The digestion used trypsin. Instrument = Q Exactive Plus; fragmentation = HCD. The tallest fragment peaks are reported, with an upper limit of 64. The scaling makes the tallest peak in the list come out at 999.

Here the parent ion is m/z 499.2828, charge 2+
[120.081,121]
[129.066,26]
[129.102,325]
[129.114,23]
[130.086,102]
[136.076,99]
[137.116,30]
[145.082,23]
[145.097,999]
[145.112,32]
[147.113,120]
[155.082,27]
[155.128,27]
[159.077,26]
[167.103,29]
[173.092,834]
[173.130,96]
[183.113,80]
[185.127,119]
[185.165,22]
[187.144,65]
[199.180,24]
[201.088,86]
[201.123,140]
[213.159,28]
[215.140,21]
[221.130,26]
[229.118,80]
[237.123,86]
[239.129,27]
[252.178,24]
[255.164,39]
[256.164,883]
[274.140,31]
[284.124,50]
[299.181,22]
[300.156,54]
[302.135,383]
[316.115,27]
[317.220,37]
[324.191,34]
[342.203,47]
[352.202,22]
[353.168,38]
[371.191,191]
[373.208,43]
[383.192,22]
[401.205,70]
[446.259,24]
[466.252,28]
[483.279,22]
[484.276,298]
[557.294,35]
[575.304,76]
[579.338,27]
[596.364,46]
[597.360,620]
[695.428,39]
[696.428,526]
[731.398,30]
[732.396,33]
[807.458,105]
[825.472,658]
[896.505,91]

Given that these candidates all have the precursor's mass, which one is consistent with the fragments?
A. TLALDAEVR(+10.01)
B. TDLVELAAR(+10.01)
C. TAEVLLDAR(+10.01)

C, i.e. TAEVLLDAR(+10.01). Series b and y, matched ions: 5 for A, 3 for B and 12 for C.

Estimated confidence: 99%
Interpreted peaks: a2 at 145.097 | b2-H2O at 155.082 | b2 at 173.092 | y1 at 185.127 | internal VL-CO at 185.165 | internal AE at 201.088 | internal EV-CO at 201.123 | internal VL at 213.159 | internal EV at 229.118 | y2 at 256.164 | a3 at 274.140 | b3-H2O at 284.124 | y5++ at 299.181 | internal AEV at 300.156 | b3 at 302.135 | internal EVL-H2O at 324.191 | internal EVL at 342.203 | y3 at 371.191 | a4 at 373.208 | b4-H2O at 383.192 | b4 at 401.205 | y4 at 484.276 | y5 at 597.360 | y6 at 696.428 | y7-H2O at 807.458 | y7 at 825.472 | y8 at 896.505